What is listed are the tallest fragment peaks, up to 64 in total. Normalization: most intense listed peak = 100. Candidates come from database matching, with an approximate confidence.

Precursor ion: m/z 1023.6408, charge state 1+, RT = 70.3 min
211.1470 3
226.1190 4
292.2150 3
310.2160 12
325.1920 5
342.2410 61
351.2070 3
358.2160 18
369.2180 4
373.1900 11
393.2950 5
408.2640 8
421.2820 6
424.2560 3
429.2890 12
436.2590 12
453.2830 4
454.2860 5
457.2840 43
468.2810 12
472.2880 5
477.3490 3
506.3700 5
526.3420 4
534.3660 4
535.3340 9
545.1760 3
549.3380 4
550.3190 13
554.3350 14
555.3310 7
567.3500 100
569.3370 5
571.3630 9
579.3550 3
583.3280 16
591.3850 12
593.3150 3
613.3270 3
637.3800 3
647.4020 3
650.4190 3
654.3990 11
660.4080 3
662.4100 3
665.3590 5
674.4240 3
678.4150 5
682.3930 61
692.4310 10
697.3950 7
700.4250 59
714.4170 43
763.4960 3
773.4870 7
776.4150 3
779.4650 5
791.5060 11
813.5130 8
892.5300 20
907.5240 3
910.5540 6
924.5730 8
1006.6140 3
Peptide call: VPIFPQPLI [99%]
PTMs: none
Elemental formula: C52H82N10O11
Calculated mass: 1022.6165 Da
Precursor error: +16.7 ppm
Explained intensity: 66%
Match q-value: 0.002
From protein: Fas-activated serine/threonine kinase (FASTK, Q14296)
Location: 383-391
Taxon: Homo sapiens
Precursor neutral mass: 1022.634 Da
Order not fixed by the main ion series: P2-I3
Labelled peaks:
211.1470 3 n/a
226.1190 4 int. PQ
292.2150 3 n/a
310.2160 12 b3
325.1920 5 n/a
342.2410 61 y3
351.2070 3 n/a
358.2160 18 int. PIF
369.2180 4 n/a
373.1900 11 int. FPQ
393.2950 5 n/a
408.2640 8 n/a
421.2820 6 n/a
424.2560 3 n/a
429.2890 12 a4
436.2590 12 int. PQPL
453.2830 4 y4-NH3
454.2860 5 n/a
457.2840 43 b4
468.2810 12 n/a
472.2880 5 n/a
477.3490 3 n/a
506.3700 5 n/a
526.3420 4 a5
534.3660 4 n/a
535.3340 9 n/a
545.1760 3 n/a
549.3380 4 n/a
550.3190 13 y5-NH3
554.3350 14 b5
555.3310 7 b5 iso1
567.3500 100 y5
569.3370 5 n/a
571.3630 9 n/a
579.3550 3 n/a
583.3280 16 int. PIFPQ
591.3850 12 n/a
593.3150 3 n/a
613.3270 3 n/a
637.3800 3 n/a
647.4020 3 n/a
650.4190 3 n/a
654.3990 11 a6
660.4080 3 n/a
662.4100 3 n/a
665.3590 5 b6-NH3
674.4240 3 n/a
678.4150 5 n/a
682.3930 61 b6
692.4310 10 n/a
697.3950 7 y6-NH3
700.4250 59 n/a
714.4170 43 y6
763.4960 3 n/a
773.4870 7 n/a
776.4150 3 n/a
779.4650 5 b7
791.5060 11 n/a
813.5130 8 n/a
892.5300 20 b8
907.5240 3 y8-NH3
910.5540 6 n/a
924.5730 8 y8
1006.6140 3 prec-NH3
Probable second peptide in the scan: IPLPLGTVTI [z=1] - 211.15 (b2), 421.28 (b4), 534.37 (b5), 591.39 (b6), 692.43 (b7), 700.43 (y7), 791.51 (b8), 813.51 (y8), 910.55 (y9)

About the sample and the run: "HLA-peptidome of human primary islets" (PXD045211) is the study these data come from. Taxon: Homo sapiens. Sample conditions: material: pancreatic islets; clinical group: non-diabetic donor; treatment: none (untreated); extract: HLA class I-bound peptides (W6/32 immunoprecipitation). Enzyme field: none; sample not digested. Which instrument? timsTOF SCP.